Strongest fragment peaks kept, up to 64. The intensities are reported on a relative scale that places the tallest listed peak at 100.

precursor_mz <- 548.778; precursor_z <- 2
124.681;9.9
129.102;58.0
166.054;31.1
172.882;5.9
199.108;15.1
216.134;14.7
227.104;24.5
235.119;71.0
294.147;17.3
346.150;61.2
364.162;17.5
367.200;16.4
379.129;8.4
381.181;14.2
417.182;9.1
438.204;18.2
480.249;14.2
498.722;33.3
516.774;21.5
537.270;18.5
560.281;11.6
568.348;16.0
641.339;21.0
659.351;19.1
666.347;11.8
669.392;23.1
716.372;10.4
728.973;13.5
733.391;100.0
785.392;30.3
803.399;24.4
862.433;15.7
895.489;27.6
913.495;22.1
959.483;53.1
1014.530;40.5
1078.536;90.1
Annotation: 166.054: y1 +M[Oxidation], 294.147: y2 +K, 381.181: y3 +S, 438.204: y4 +G, 537.270: y5 +V, 733.391: y7 +PV, 367.200: y7^2+, 862.433: y8 +E, 959.483: y9 +P, 480.249: y9^2+, 235.119: b2 +HP, 364.162: b3 +E, 560.281: b5 +PV, 659.351: b6 +V, 716.372: b7 +G, 803.399: b8 +S, 669.392: y7-CH4SO, 895.489: y9-CH4SO, 346.150: b3-H2O, 641.339: b6-H2O, 785.392: b8-H2O, 913.495: b9-H2O, 516.774: precursor-CH4SO^2+, 199.108: internal PE-CO, 216.134: internal SK, 227.104: internal PE, 568.348: internal PVVGSK
Interpretation: HPEPVVGSKM[Oxidation]
Estimated confidence: 99%
Modified residues: oxidation on M10
Formula: C47H77N13O15S
Calculated mass: 1095.5383 Da
Cleavages seen: 8 of 9
Protein's organism: Homo sapiens
Precursor neutral mass: 1095.541 Da

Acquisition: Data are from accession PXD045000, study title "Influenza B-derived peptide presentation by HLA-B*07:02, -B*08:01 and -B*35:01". Species: Homo sapiens. Recorded for this sample: strain: C1R.B*35:01; material: B-lymphoblastoid cells; genotype: transfected with HLA-B*35:01; treatment: uninfected; extract: HLA class I peptides immunopurified with W6/32 antibody; fraction: pool 1. Take into account that no protease digestion was applied to these peptides. Instrument: Q Exactive.